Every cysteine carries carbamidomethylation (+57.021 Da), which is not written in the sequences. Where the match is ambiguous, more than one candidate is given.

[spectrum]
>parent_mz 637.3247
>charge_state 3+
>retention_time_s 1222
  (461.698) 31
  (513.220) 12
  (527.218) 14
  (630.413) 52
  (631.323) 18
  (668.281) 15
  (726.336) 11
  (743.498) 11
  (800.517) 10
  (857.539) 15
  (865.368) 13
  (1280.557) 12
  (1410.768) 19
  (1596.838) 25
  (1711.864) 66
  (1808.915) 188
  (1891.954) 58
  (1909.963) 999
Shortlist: {"TPDGEIHDGMGGIGLILSK": "secure"}
PTMs: none
Monoisotopic mass: 1908.9615 Da
Error: -4.8 ppm
Share of listed intensity explained: 94%
Backbone bonds with an ion: 10 of 18
From protein: Phospholipid/glycerol acyltransferase (Amuc_0595, B2UPF5)
Location: 116-134
Protein's organism: Akkermansia muciniphila
Neutral mass: 1908.952 Da
Peak labels:
mz,ion
630.413,y6
743.498,y7
800.517,y8
857.539,y9
1410.768,y14
1596.838,y16
1711.864,y17
1808.915,y18
865.368,b8
461.698,b9^2
527.218,b10^2
1280.557,b13
631.323,p-18^3
1909.963,p

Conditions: The analysed material came from Akkermansia muciniphila ATCC BAA-835. Sample details: strain: ATCC BAA-835; treatment: monoculture; medium: BHI base medium; material: cell pellet; time: 24 h. Protein digestion was performed with trypsin. Note that the instrument was timsTOF Pro.